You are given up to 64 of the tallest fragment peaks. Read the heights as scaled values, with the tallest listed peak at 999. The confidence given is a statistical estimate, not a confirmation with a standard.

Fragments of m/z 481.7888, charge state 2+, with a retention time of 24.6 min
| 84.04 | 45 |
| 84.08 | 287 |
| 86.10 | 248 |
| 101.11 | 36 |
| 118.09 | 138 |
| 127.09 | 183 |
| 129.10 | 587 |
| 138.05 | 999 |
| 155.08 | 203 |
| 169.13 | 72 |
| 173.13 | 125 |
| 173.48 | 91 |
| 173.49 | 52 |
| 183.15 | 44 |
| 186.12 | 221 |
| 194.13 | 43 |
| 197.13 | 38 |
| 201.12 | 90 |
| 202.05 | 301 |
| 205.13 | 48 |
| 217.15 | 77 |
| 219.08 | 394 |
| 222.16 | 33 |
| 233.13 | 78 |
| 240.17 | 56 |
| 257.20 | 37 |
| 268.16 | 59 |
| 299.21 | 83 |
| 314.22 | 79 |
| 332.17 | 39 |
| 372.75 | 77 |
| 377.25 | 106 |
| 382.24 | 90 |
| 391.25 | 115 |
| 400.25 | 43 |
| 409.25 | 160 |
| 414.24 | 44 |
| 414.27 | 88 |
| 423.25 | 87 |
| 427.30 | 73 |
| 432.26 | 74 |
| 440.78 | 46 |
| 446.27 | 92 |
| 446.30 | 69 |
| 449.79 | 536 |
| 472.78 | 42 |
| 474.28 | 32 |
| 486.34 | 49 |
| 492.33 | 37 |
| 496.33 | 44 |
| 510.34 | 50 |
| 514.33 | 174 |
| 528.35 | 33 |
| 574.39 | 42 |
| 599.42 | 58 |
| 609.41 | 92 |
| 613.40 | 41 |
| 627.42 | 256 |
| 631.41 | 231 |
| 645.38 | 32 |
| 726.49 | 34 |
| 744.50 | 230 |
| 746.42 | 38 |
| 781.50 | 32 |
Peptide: AM[Oxidation]LGKKTVV, probability 0.99
Formula: C42H79N11O12S
Precursor mass error: +0.0 ppm
Matched intensity: 42%
Source protein: YEATS domain-containing protein 4 (YEATS4, O95619)
Protein positions: 127-135
Organism: Homo sapiens
Neutral mass: 961.563 Da
Stretches of unproven order: none
Peak assignments: y1 = 118.09, y2 = 217.15, y4 = 446.30, y5 = 574.39, y6 = 631.41, y7 = 744.50, y7++ = 372.75, y8++ = 446.27, b2 = 219.08, b3 = 332.17, b6 = 645.38, b7 = 746.42, b8++ = 423.25, y6-H2O = 613.40, y7-H2O = 726.49, y8-CH4SO++ = 414.27, b2-CH4SO = 155.08, b3-CH4SO = 268.16, b8-H2O++ = 414.24, precursor-CH4SO++ = 449.79, precursor-H2O++ = 472.78, internal LGK = 299.21, internal GKK = 314.22, internal LGKK = 427.30, imm. K-NH3 = 84.08, imm. L/I = 86.10, imm. K = 101.11

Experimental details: Species of origin: Homo sapiens. Experimental condition: run type: fraction series; strain: SK-N-MC expressing HLA-A*02:01; material: cells; health: Ewing sarcoma; treatment: interferon gamma; dose: 100 IU/mL; time: 24 h; extract: HLA class I peptides (bb7.2 immunoprecipitation); fraction: 4. Peptides analyzed as is, no protease digest. Fragmentation was carried out by HCD, with Orbitrap Fusion as the instrument.